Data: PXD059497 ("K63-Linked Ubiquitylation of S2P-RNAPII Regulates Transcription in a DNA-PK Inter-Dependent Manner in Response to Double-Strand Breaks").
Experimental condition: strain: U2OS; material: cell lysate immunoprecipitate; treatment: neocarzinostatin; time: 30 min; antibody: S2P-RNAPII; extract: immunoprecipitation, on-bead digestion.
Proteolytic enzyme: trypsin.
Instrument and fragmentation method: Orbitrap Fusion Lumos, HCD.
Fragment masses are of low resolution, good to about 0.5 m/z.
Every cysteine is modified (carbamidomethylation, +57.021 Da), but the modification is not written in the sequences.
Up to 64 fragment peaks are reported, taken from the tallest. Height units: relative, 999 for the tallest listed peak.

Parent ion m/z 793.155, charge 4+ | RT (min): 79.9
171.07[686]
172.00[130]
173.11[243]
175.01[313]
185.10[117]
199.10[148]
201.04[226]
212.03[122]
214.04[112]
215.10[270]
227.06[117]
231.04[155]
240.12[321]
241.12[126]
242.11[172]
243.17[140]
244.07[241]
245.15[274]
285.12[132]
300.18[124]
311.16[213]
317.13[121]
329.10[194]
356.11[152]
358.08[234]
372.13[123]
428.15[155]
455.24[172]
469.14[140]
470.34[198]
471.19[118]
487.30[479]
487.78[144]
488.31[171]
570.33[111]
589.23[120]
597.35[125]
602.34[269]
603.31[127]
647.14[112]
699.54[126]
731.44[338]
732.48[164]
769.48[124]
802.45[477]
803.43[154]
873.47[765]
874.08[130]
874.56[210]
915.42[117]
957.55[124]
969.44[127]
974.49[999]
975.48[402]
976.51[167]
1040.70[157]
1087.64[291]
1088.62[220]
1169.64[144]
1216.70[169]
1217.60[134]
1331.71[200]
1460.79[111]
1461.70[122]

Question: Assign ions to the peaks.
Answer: 175.01 = y_1 +R; 487.30 = y_4 +AKL; 602.34 = y_5 +D; 731.44 = y_6 +E; 802.45 = y_7 +A; 873.47 = y_8 +A; 974.49 = y_9 +T; 487.78 = y_9^2+; 1087.64 = y_10 +L; 1216.70 = y_11 +E; 1331.71 = y_12 +D; 1460.79 = y_13 +E; 171.07 = b_2 +VA; 300.18 = b_3 +E; 428.15 = b_4 +Q; 470.34 = y_4-NH3; 570.33 = b_6 or b_11^2+; 957.55 = y_26^3+ or y_9-NH3; 603.31 = y_5 M+1; 732.48 = y_6 M+1; 803.43 = y_7 M+1; 975.48 = y_9 M+1; 1088.62 = y_10 M+1; 1217.60 = y_11 M+1; 1461.70 = y_13 M+1

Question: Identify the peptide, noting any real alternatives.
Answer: VAEQAANDLRAQVTELEDELTAAEDAKLR, near certain

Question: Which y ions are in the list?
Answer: y1, y4, y5, y6, y7, y8, y9, y10, y11, y12 and y13.

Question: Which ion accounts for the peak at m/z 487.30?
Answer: What appears at m/z 487.30 is y_4, namely the last 4 residues (AKLR), charge 1+.

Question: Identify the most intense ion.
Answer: The annotation at m/z 974.49 is y_9, which stands for the last 9 residues (TAAEDAKLR), charge 1+.